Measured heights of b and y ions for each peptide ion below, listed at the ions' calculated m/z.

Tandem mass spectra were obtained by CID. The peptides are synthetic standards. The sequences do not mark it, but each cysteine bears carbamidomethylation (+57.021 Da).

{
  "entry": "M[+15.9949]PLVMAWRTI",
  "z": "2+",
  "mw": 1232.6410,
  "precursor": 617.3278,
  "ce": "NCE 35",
  "mz_array": [233.15,245.10,358.18,389.21,389.25,457.25,495.28,501.26,543.81,551.78,575.33,588.29,646.37,659.33,777.41,845.40,876.48,989.56,1001.51,1086.61,1102.55],
  "intensity_array": [66,67,86,283,283,214,27,394,40,999,291,174,340,112,423,111,178,77,123,25,82],
  "assignment": ["y2","b2","b3","y6++","y3","b4","y8++","b8++","y9++","b9++","y4","b5","y5","b6","y6","b7","y7","y8","b8","y9","b9"]
}

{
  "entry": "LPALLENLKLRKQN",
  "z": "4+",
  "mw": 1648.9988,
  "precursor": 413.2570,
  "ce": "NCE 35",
  "mz_array": [133.06,195.11,211.14,261.12,262.84,273.16,282.18,300.53,329.70,338.55,389.21,393.75,395.27,419.25,421.27,450.29,456.95,480.63,506.66,507.31,512.98,545.32,553.35,571.84,628.38,637.39,658.40,684.92,695.45,720.44,751.43,786.49,992.61],
  "intensity_array": [1,1,22,1,1,1,13,8,2,24,1,7,14,17,1,8,42,350,3,160,999,4,1,28,48,5,1,42,1,13,2,1,1],
  "assignment": ["y1","y3++","b2","y2","y6+++","y4++","b3","y7+++","y5++","y8+++","y3","y6++","b4","y10+++","b11+++","y7++","y11+++","y12+++","b13+++","y8++","y13+++","y4","b10++","y9++","y10++","b6","y5","y11++","b12++","y12++","b7","y6","b9"]
}

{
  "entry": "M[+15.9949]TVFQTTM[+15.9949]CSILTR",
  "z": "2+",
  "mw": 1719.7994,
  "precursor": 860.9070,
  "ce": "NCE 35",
  "mz_array": [249.09,276.17,348.16,389.25,448.72,495.23,499.24,502.33,589.37,613.80,623.29,687.33,724.33,736.87,749.40,825.38,896.43,972.42,997.48,1098.53,1132.45,1219.48,1226.59,1332.56,1373.66,1445.65,1472.72,1546.69,1573.77],
  "intensity_array": [78,190,325,479,11,142,9,188,331,18,138,139,75,151,445,144,345,145,476,925,74,80,686,202,999,267,102,134,19],
  "assignment": ["b2","y2","b3","y3","y7++","b4","y8++","y4","y5","y10++","b5","y11++","b6","y12++","y6","b7","y7","b8","y8","y9","b9","b10","y10","b11","y11","b12","y12","b13","y13"]
}

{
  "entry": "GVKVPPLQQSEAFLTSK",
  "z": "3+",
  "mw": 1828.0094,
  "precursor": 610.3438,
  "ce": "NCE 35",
  "mz_array": [224.64,234.14,241.16,285.19,289.69,298.18,333.69,335.19,346.23,384.26,398.22,410.26,441.73,448.28,474.29,481.31,505.76,517.80,569.79,578.37,582.32,595.34,617.84,626.33,666.38,674.86,691.38,691.45,723.39,747.92,772.92,795.42,798.44,819.51,836.97,841.96,882.46,886.50,947.57,1010.52,1034.60,1138.57,1163.64,1234.68,1251.66,1348.71],
  "intensity_array": [2,73,21,68,115,6,8,237,78,470,6,671,47,189,363,135,259,429,320,58,501,300,127,8,424,107,720,720,999,521,459,409,388,273,471,99,576,4,34,442,10,34,1,1,1,1],
  "assignment": ["y4++","y2","b5++","b3","b6++","y5++","y6++","y3","b7++","b4","y7++","b8++","y8++","y4","b9++","b5","y9++","b10++","y10++","b6","b11++","y5","b12++","y11++","y6","y12++","b13++","b7","y13++","b14++","y14++","y7","b15++","b8","y15++","b16++","y8","y16++","b9","y9","b10","y10","b11","b12","y11","y12"]
}

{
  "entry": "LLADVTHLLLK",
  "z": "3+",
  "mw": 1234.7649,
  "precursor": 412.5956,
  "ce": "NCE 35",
  "mz_array": [147.11,187.14,227.18,260.20,298.21,312.22,362.74,373.28,375.71,432.25,469.79,486.36,488.79,505.31,512.31,545.34,561.85,613.36,623.42,724.47,750.41,823.54,863.50,938.57,976.58,1009.60],
  "intensity_array": [2,1,87,3,5,9,5,4,2,1,34,5,2,999,1,1,95,1,8,9,3,2,6,1,2,1],
  "assignment": ["y1","y3++","b2","y2","b3","y5++","y6++","y3","b7++","b8++","y8++","y4","b9++","y9++","b5","b10++","y10++","b6","y5","y6","b7","y7","b8","y8","b9","y9"]
}

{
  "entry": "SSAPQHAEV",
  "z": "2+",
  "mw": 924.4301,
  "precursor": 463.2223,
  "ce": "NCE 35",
  "mz_array": [175.07,228.12,246.11,247.13,292.15,304.64,318.17,340.67,376.19,404.68,419.71,455.22,471.22,583.28,608.28,679.32,680.34,751.37,808.36,838.41],
  "intensity_array": [105,450,112,37,10,5,55,307,681,776,63,644,9,35,54,77,999,338,394,10],
  "assignment": ["b2","y4++","b3","y2","y5++","b6++","y3","y6++","y7++","b8++","y8++","y4","b5","y5","b6","b7","y6","y7","b8","y8"]
}

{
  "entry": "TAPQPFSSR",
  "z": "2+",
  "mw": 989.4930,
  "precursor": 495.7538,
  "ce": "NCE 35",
  "mz_array": [173.09,175.12,248.63,262.15,270.14,297.16,349.18,361.19,398.20,409.71,445.23,496.25,593.30,642.32,721.36,729.36,816.39,818.42],
  "intensity_array": [38,30,1,4,4,2,11,5,52,999,24,2,431,8,18,2,2,256],
  "assignment": ["b2","y1","y4++","y2","b3","y5++","y3","y6++","b4","y7++","y8++","y4","y5","b6","y6","b7","b8","y7"]
}

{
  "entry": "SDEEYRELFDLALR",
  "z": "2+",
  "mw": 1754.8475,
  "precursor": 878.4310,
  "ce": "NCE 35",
  "mz_array": [288.20,332.11,359.24,424.26,455.18,461.15,472.32,566.83,585.26,587.35,624.21,642.77,648.36,699.31,712.88,734.42,734.83,777.40,780.32,791.38,847.50,909.36,976.55,1022.44,1132.65,1169.51,1284.54,1295.71,1397.62,1424.75,1468.66,1553.80,1581.74],
  "intensity_array": [9,6,12,1,11,15,497,12,5,42,7,13,373,8,146,66,66,999,36,5,94,34,95,26,2,28,589,3,31,1,52,22,84],
  "assignment": ["y2","b3","y3","y7++","b7++","b4","y4","y9++","b9++","y5","b5","b10++","y10++","b11++","y11++","y6","b12++","y12++","b6","b13++","y7","b7","y8","b8","y9","b9","b10","y10","b11","y11","b12","y12","b13"]
}

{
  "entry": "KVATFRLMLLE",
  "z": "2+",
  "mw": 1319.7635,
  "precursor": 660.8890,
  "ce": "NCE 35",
  "mz_array": [228.17,261.14,274.17,299.21,352.22,374.23,400.26,408.76,461.26,474.28,505.27,530.82,547.31,547.32,587.36,618.35,703.42,774.45,816.51,921.52,947.55,1022.57,1060.63,1093.61,1173.72,1192.68],
  "intensity_array": [24,66,1,15,2,24,18,14,3,54,17,336,19,19,999,13,42,65,57,82,163,113,148,465,44,251],
  "assignment": ["b2","y2","b5++","b3","b6++","y3","b4","b7++","y7++","b8++","y4","b9++","y9++","b5","b10++","y5","b6","y6","b7","y7","b8","y8","b9","y9","b10","y10"]
}

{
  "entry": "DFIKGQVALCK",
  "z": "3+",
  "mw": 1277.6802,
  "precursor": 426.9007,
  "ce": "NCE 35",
  "mz_array": [147.11,154.08,246.14,263.10,281.16,295.67,307.14,345.18,359.70,376.19,394.72,420.23,430.24,452.26,491.26,504.28,508.80,561.30,582.33,590.33,689.36,718.39,775.41,788.43,859.47,903.51,1163.66],
  "intensity_array": [154,8,49,210,48,52,24,76,53,70,168,200,13,166,171,66,999,62,67,68,88,5,10,24,4,2,1],
  "assignment": ["y1","y2++","y4++","b2","b5++","y5++","y2","b6++","y6++","b3","b7++","y3","b8++","y8++","y4","b4","y9++","b5","y10++","y5","b6","y6","y7","b7","b8","y8","y10"]
}

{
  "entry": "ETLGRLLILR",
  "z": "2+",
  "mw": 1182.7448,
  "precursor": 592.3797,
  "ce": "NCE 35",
  "mz_array": [175.12,231.10,279.16,288.20,314.23,344.18,392.28,401.20,401.29,420.79,448.78,477.33,505.32,514.37,527.86,557.30,627.46,670.39,783.47,783.56,840.58,896.56,953.66,1009.64],
  "intensity_array": [184,16,3,104,32,7,15,158,158,43,12,63,14,191,999,95,267,37,105,105,15,214,3,412],
  "assignment": ["y1","b2","b5++","y2","y5++","b3","y6++","b4","y3","y7++","b8++","y8++","b9++","y4","y9++","b5","y5","b6","b7","y6","y7","b8","y8","b9"]
}

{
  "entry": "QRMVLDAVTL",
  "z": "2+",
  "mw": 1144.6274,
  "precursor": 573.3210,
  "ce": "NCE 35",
  "mz_array": [233.15,285.17,332.22,372.20,403.26,407.72,416.21,457.25,507.77,509.29,515.28,518.28,628.36,631.37,730.43,743.39,814.42,861.48,913.49,1014.54,1017.58],
  "intensity_array": [375,9,30,5,19,56,10,287,999,12,44,24,62,28,6,70,122,8,759,33,2],
  "assignment": ["y2","b2","y3","b6++","y4","b7++","b3","b8++","b9++","y9++","b4","y5","b5","y6","y7","b6","b7","y8","b8","b9","y9"]
}